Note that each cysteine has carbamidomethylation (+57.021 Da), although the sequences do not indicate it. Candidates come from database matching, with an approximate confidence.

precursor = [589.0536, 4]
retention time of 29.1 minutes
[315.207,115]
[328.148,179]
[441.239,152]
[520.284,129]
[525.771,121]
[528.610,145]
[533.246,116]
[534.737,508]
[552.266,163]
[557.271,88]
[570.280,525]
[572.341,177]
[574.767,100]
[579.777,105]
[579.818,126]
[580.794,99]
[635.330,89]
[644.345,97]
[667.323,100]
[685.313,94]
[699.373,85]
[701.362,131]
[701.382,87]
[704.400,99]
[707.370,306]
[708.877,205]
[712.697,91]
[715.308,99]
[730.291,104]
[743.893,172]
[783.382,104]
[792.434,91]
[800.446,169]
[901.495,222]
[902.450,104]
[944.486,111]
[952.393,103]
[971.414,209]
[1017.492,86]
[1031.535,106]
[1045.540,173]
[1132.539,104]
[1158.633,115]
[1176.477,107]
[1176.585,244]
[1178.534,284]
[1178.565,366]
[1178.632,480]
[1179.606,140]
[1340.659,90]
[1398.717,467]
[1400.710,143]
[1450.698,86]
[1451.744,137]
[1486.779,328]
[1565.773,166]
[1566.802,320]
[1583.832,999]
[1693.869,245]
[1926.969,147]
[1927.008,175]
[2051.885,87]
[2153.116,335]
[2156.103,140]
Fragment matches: [(1583.832, "y14"), (570.280, "int(PETLE)"), (1398.717, "y12-NH3"), (2153.116, "y19"), (1486.779, "y13"), (1566.802, "y14-NH3"), (1178.534, "b11-NH3"), (901.495, "y8"), (328.148, "int(PET)"), (572.341, "y5"), (1927.008, "y17"), (743.893, "y13 2+"), (800.446, "y7"), (441.239, "int(PETL)"), (528.610, "y14 3+"), (579.818, "y10 2+"), (1158.633, "y10"), (315.207, "y3"), (644.345, "y11 2+"), (635.330, "y11-H2O 2+"), (701.382, "y6"), (699.373, "y12-H2O 2+")]
Possible identities:
1. AEPETLEPAQEEKTVEKEAPK, 0.99
Mods: none; Calculated mass: 2352.1697 Da; Explained intensity: 45%; Bond coverage: 11 of 20; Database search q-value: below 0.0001; Measured neutral mass: 2352.185 Da; Residues the ladder does not order: A1-E2, P3-E4, T5-E7, A9-Q10, E12-K13, K17-E18, A19-K21

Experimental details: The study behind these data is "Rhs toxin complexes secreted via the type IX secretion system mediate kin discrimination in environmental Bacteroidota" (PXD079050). organism=Chryseobacterium nematophagum. Sample conditions: material: culture supernatant (secreted proteins); time: overnight culture; extract: TCA precipitation. The digest was prepared with trypsin. Mass spectrometer used: timsTOF HT.